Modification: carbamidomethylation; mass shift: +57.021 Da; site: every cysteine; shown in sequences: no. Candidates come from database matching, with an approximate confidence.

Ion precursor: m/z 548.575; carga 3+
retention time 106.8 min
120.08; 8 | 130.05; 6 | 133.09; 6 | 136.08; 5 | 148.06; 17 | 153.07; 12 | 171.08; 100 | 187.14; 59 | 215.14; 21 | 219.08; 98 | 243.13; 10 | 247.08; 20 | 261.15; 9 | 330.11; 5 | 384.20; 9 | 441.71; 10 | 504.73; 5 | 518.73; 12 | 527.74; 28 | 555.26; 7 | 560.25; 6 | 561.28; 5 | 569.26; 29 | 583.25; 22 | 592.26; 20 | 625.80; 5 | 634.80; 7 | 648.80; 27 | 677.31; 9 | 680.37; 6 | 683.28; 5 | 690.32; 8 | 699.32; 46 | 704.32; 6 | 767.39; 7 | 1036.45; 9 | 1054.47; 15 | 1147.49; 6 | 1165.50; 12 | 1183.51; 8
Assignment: DMTLEGDDLILEIE + a calcium ion in place of two protons (+37.947 Da) (site open) 0.40
Measured neutral mass: 1642.703 Da
Peak assignments: {"148.06": "y1", "261.15": "y2", "1054.47": "y9", "1183.51": "y10", "247.08": "b2", "130.05": "y1-H2O", "243.13": "y2-H2O", "1036.45": "y9-H2O", "1165.50": "y10-H2O", "330.11": "b3-H2O", "219.08": "a2"}

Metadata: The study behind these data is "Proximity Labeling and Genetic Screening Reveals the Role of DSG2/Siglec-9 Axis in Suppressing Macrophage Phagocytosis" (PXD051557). The sample analysed here came from Homo sapiens. Experimental condition: strain: A375 melanoma cell line; material: cells; extract: streptavidin enrichment of biotinylated proteins. Proteins were proteolysed with trypsin. Measured on Q Exactive (HCD).